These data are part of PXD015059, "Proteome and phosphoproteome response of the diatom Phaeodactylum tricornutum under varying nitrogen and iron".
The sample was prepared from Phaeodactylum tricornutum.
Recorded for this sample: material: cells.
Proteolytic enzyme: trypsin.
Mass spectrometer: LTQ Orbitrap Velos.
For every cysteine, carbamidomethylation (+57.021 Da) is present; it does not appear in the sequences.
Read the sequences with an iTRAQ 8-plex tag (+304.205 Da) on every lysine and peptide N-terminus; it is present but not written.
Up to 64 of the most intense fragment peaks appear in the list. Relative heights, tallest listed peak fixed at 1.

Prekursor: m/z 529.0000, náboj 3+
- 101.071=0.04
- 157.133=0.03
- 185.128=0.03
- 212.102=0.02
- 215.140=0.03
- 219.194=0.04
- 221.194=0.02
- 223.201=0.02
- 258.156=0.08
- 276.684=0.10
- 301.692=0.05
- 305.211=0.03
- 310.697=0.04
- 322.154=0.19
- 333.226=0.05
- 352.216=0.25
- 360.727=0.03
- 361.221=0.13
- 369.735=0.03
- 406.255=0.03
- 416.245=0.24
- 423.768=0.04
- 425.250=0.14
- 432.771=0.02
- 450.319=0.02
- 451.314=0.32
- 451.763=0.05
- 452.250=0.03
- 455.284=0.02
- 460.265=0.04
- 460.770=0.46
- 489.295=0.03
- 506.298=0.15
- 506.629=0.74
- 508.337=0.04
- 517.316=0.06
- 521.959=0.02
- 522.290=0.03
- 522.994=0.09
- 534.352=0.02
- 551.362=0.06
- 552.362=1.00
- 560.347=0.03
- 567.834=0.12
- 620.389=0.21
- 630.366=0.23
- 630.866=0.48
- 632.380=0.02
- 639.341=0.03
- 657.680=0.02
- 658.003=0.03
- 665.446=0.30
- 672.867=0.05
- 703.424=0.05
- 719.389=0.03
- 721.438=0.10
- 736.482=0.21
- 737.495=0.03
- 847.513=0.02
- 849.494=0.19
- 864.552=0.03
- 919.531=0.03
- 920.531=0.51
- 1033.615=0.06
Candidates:
  TTLTQAITK (confidence 99%)
Calculated monoisotopic mass: 1583.9708 Da; Precursor mass error: +4.7 ppm; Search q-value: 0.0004; Source protein: Elongation factor Tu, chloroplastic (PTTT1_LOCUS30744, A0A8J9TQC8); Residues: 56-64; Taxon: Phaeodactylum tricornutum; Order not shown by the fragments: T2-L3
Peak annotations: 101.071 (imm. Q); 157.133 (internal AI-CO); 185.128 (internal AI); 276.684 (y(2)++); 305.211 (cleaved tag); 333.226 (y(3)++); 406.255 (b(1)); 423.768 (y(5)-H2O++); 432.771 (y(5)++); 451.314 (y(1)); 489.295 (b(2)-H2O); 522.994 (prec-H2O+++); 534.352 (y(2)-H2O); 552.362 (y(2)); 620.389 (b(3)); 665.446 (y(3)); 703.424 (b(4)-H2O); 721.438 (b(4)); 736.482 (y(4)); 847.513 (y(5)-NH3); 849.494 (b(5)); 920.531 (b(6)); 1033.615 (b(7))